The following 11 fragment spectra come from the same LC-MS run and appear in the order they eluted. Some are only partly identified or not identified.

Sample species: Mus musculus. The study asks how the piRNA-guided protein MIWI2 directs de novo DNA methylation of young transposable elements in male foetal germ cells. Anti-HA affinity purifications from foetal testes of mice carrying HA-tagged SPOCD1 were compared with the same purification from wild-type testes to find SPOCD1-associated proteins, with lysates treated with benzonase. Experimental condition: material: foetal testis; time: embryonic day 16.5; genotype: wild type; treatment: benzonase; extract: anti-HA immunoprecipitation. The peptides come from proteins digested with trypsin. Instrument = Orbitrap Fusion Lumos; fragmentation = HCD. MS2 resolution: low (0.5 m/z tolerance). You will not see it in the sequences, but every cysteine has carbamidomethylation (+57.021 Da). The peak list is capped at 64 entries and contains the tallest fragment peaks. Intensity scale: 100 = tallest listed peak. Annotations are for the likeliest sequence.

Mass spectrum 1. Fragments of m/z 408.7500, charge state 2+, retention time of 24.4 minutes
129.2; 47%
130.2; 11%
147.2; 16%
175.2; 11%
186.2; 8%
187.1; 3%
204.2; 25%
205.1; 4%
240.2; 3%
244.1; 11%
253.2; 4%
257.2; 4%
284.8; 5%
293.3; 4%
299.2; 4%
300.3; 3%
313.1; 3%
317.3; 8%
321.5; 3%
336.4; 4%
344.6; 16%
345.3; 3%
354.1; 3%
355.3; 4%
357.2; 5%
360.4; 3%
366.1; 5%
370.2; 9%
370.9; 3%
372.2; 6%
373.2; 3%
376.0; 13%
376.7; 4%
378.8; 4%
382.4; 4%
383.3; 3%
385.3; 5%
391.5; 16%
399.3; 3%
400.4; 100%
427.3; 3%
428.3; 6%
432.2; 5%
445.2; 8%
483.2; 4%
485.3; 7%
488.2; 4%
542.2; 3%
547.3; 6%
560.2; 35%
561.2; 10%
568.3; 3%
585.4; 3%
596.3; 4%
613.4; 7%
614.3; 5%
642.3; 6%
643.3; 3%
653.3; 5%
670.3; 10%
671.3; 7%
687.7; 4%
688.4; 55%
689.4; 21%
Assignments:
129.2 y1-H2O or b2^2
147.2 y1
186.2 y2-H2O
204.2 y2
240.2 b2-NH3
257.2 b2
299.2 y3-H2O
317.3 y3
344.6 y6^2
354.1 b3-H2O
355.3 b3-NH3
372.2 b3
428.3 y4-NH3
445.2 y4
483.2 b4-NH3
560.2 y5
561.2 y5 iso1
613.4 b5
653.3 b6-NH3
670.3 b6
688.4 y6
689.4 y6 iso1
Likeliest peptide: KKDQIGK - 99%
Explained intensity: 49%

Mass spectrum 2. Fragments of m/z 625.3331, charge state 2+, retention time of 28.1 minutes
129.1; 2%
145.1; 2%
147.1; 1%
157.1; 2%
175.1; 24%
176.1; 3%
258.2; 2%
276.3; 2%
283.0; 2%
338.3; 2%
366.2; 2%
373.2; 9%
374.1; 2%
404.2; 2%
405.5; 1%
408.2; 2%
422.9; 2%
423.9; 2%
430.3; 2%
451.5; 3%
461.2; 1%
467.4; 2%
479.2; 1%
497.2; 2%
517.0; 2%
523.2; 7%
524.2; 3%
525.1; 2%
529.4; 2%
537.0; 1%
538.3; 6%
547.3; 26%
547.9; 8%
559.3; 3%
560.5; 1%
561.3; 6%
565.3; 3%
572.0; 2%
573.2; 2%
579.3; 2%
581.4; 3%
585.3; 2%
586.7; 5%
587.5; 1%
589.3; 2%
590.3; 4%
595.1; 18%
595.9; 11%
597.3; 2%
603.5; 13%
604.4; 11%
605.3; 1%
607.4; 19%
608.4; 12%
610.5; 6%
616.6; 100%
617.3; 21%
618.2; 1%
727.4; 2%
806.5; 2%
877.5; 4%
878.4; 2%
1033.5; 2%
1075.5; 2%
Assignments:
175.1 y1
373.2 b3
374.1 b3 iso1
547.3 y10^2
590.3 a6
616.6 precursor-H2O^2
877.5 y8
878.4 y8 iso1
Likeliest peptide: RTDASSSTLRR - 95%
Explained intensity: 43%

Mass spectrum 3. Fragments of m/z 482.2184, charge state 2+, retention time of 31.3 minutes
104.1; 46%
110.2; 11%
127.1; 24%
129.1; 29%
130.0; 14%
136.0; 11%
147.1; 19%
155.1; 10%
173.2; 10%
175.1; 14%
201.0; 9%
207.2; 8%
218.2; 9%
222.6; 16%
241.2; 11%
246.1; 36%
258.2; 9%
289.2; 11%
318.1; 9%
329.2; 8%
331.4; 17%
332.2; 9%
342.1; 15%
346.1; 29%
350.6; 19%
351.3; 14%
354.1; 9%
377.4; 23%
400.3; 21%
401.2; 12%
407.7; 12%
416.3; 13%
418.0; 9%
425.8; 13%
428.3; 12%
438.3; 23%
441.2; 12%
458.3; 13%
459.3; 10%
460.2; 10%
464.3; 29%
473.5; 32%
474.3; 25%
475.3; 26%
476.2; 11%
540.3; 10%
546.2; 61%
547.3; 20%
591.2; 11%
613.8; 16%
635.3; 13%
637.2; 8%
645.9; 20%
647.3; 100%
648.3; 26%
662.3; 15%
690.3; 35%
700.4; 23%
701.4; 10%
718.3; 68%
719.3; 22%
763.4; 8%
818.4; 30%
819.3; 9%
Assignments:
104.1 imm. M
175.1 y1
218.2 a3
246.1 b3
289.2 y2 or a4
346.1 y3
473.5 precursor-H2O^2
475.3 y4
476.2 y4 iso1
546.2 y5
547.3 y5 iso1
647.3 y6
648.3 y6 iso1
700.4 y7-H2O
701.4 y7-H2O iso1
718.3 y7
719.3 y7 iso1
Likeliest peptide: GGMATAEGNR - 99%
Explained intensity: 44%

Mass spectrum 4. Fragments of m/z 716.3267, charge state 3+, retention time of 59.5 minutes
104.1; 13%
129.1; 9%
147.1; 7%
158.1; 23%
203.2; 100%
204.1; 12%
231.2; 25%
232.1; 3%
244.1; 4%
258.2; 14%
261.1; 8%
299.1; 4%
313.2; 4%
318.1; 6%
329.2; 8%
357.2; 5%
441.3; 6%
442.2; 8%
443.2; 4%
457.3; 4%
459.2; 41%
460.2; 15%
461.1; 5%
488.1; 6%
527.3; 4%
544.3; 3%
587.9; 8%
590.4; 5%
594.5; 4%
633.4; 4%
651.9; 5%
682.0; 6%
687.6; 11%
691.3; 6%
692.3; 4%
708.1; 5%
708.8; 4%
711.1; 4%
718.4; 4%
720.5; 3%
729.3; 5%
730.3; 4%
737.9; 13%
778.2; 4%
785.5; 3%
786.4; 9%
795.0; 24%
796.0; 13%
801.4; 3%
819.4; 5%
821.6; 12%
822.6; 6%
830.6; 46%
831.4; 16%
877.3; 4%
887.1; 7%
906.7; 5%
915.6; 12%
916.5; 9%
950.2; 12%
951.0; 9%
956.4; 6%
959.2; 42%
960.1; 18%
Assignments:
104.1 imm. M
129.1 y1-H2O
147.1 y1
203.2 a2
231.2 b2
244.1 y2-NH3
261.1 y2
318.1 b3
357.2 b4-H2O
441.3 y4-H2O
442.2 y4-NH3
459.2 y4
460.2 y4 iso1
488.1 b5
590.4 y5
594.5 y10^2
651.9 y11^2
687.6 y12^2
691.3 y6
737.9 y13^2
795.0 y14^2
801.4 y7-H2O
819.4 y7
830.6 y15^2
887.1 y16^2
915.6 y17^2
956.4 y8
959.2 y18^2
Likeliest peptide: MVSGLANTADACHQTMPTNK - 99%
Explained intensity: 63%

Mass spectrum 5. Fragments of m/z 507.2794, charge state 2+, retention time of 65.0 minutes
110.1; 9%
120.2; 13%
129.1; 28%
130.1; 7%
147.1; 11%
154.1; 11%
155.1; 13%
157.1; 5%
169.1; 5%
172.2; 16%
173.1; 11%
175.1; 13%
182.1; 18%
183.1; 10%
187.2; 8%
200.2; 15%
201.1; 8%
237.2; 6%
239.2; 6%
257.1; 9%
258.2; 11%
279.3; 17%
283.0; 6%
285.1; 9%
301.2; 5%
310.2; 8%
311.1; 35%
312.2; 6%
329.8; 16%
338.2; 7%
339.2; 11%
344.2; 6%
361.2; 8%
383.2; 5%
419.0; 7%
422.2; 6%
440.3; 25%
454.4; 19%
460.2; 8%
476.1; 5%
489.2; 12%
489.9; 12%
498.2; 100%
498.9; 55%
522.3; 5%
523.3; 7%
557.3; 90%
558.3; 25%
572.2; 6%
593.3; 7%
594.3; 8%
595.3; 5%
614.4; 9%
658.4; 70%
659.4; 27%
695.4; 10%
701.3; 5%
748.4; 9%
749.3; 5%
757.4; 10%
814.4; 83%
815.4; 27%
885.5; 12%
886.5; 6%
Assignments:
157.1 y1-H2O
175.1 y1
182.1 b2-H2O
200.2 b2
239.2 b3-H2O
257.1 b3
279.3 y4^2
329.8 y5^2
338.2 b4-H2O
339.2 b4-NH3
344.2 y2-NH3
361.2 y2
440.3 b5-NH3
460.2 y3
498.2 precursor-H2O^2
557.3 y4
558.3 y4 iso1
658.4 y5
659.4 y5 iso1
757.4 y6
814.4 y7
815.4 y7 iso1
885.5 y8
886.5 y8 iso1
Likeliest peptide: QAGVTPVWR - 99%
Explained intensity: 59%

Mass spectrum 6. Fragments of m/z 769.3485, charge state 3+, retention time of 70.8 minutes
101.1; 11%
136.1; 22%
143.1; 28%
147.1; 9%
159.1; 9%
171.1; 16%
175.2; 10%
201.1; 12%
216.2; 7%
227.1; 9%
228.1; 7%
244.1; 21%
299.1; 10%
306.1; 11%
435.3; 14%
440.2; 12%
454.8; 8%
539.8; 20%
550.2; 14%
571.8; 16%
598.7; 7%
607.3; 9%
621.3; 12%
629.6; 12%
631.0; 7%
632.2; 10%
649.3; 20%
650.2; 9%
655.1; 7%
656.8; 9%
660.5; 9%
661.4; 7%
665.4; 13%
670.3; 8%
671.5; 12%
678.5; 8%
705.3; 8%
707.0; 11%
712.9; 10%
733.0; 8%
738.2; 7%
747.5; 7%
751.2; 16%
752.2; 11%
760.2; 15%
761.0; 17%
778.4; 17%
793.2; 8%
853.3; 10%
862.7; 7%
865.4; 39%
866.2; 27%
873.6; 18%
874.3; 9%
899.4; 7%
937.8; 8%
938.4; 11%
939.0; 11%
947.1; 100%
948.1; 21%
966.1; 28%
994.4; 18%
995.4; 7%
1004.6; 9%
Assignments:
136.1 imm. Y
143.1 a2
171.1 b2
175.2 y1
299.1 b3
306.1 y2
435.3 y3
539.8 b10^2
550.2 y4
621.3 b11^2
649.3 y5
650.2 y5 iso1
656.8 b12^2
778.4 y6
865.4 y7
866.2 y7 iso1
947.1 y16^2
994.4 y8
1004.6 y17^2
Likeliest peptide: AVQDPARDPQYAESEVDEMR - 99%
Explained intensity: 45%

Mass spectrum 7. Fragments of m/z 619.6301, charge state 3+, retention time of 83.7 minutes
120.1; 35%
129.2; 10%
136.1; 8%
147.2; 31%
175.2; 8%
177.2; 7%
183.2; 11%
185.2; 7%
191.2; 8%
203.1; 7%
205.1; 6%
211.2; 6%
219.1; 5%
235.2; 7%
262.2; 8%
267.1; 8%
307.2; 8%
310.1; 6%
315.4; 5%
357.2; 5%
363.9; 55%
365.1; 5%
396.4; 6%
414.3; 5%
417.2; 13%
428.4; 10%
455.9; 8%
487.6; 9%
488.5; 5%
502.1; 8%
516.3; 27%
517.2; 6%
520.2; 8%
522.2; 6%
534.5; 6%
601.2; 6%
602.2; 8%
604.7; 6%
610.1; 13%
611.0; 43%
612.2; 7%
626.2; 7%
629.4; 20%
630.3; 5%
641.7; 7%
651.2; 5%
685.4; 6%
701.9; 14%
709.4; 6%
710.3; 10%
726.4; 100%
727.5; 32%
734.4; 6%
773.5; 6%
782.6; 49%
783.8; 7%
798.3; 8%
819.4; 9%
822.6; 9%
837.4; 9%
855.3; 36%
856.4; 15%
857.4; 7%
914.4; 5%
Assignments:
120.1 imm. F
175.2 y1
310.1 b3
363.9 y6^2
417.2 y3
428.4 b8^2 or y7^2
516.3 y4
517.2 y4 iso1
520.2 b5
629.4 y5
630.3 y5 iso1
651.2 b6
709.4 y6-NH3
726.4 y6
727.5 y6 iso1
798.3 b7
837.4 y7-H2O
855.3 b8 or y7
Likeliest peptide: GDHPIMM(ox)GFEPLVNQR - 80%; or GDHPIM(ox)MGFEPLVNQR - 20%
Localization is not certain.

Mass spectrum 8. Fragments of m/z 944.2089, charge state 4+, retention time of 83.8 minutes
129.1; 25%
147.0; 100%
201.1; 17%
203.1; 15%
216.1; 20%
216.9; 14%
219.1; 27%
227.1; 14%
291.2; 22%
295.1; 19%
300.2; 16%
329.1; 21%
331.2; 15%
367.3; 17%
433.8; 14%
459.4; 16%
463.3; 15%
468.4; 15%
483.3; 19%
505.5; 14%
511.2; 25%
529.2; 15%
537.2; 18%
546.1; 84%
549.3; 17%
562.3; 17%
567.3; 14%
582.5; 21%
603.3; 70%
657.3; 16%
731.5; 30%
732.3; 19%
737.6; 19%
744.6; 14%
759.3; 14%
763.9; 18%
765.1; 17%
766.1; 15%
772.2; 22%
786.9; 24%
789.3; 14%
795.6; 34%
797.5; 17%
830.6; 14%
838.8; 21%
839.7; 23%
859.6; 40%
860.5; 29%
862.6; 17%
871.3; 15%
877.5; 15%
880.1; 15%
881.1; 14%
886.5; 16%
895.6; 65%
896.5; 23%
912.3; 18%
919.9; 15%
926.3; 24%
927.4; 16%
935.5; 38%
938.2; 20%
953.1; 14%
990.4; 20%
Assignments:
129.1 y1-H2O
147.0 y1
295.1 a3
433.8 b8^2
463.3 y4
562.3 y5
657.3 y6-H2O
731.5 y15^2
795.6 y16^2
895.6 y18^2
953.1 b9
990.4 y11
Likeliest peptide: GHQQAQDTSMISEQDSQLLSKPLTCGGGSGIVQSTK - 90%
Explained intensity: 25%

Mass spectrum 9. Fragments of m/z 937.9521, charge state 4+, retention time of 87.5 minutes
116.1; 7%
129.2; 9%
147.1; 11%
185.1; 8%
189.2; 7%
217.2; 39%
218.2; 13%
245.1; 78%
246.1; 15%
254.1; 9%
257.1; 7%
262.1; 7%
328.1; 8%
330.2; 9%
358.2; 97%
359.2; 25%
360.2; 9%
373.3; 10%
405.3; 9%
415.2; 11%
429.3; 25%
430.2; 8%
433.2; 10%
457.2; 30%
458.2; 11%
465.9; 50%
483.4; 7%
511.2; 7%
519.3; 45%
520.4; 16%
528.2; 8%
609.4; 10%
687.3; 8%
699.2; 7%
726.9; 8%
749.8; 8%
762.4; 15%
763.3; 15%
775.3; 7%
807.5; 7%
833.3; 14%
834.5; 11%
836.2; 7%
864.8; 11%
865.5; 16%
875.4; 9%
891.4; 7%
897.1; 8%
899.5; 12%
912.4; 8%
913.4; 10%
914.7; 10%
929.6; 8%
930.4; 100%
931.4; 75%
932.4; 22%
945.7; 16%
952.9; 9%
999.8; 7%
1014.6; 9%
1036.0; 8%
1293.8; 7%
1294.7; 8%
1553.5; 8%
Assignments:
147.1 y1
189.2 b2
217.2 b4^2
257.1 y2-H2O
415.2 b4-H2O
433.2 b4
465.9 y9^2
519.3 y4
520.4 y4 iso1
528.2 b5-H2O
687.3 y6-H2O
762.4 y7
833.3 y8
836.2 y23^3
899.5 b9-NH3
912.4 y9-H2O
913.4 y9-NH3
930.4 y9
931.4 y9 iso1
Likeliest peptide: STPFIVPSSPTEQGGRKDEPM(ox)DM(ox)SVIPAGGEPFQK - 90%
Explained intensity: 41%

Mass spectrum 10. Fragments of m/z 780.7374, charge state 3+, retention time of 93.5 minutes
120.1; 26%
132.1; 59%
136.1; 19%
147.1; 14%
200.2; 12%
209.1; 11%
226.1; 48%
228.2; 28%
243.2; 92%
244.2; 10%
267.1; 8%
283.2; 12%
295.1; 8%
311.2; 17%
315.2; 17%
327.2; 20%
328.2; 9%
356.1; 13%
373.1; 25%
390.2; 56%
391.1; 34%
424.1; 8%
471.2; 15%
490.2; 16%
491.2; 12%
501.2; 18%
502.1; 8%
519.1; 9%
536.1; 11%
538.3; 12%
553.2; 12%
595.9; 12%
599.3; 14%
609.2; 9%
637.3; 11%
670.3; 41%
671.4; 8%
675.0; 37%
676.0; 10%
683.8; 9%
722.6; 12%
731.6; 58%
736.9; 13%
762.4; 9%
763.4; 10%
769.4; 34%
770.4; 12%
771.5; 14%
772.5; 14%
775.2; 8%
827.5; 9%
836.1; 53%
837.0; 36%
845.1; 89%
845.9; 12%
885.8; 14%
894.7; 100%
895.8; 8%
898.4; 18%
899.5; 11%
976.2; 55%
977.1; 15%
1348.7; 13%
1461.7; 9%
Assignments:
120.1 imm. F
136.1 imm. Y
147.1 y1
226.1 b2-NH3
243.2 b2
315.2 y3
373.1 b3-NH3
390.2 b3
471.2 y4
536.1 b4-NH3
553.2 b4
595.9 y10^2
599.3 y5
637.3 y11-H2O^2
670.3 y6
671.4 y6 iso1
675.0 y12^2
731.6 y13^2
762.4 b6-H2O
763.4 b6-NH3
769.4 y7
770.4 y7 iso1
836.1 b14^2
845.1 y15^2
894.7 y16^2
898.4 y8
899.5 y8 iso1
976.2 y17^2
1348.7 y12
1461.7 y13
Likeliest peptide: NQFYVQVLGTEYEVAQRPAK - 99%
Explained intensity: 65%

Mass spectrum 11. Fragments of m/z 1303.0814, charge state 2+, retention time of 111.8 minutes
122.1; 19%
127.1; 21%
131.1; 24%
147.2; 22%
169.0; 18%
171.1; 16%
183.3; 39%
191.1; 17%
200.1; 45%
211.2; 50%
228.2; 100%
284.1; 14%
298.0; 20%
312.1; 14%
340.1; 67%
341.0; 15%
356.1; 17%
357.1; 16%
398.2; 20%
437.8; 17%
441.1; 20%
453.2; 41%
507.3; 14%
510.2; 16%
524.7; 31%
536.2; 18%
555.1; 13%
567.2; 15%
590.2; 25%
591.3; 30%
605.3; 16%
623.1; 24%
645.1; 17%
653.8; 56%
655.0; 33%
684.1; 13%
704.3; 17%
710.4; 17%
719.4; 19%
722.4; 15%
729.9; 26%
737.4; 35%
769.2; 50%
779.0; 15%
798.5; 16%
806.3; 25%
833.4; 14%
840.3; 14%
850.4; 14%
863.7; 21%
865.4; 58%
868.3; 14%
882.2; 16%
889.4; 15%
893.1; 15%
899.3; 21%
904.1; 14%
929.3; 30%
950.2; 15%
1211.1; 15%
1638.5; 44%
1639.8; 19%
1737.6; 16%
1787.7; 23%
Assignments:
200.1 a2
211.2 b2-NH3
228.2 b2
298.0 b3-NH3
398.2 b4-H2O
510.2 y4
567.2 y5
737.4 b7-H2O
769.2 y7
840.3 a8
850.4 b8-H2O
868.3 b8
929.3 y8
1638.5 y14
1737.6 y15
Likeliest peptide: NLSTPLELVCSEGYLCDSGSM(ox)TR - 90%
Explained intensity: 31%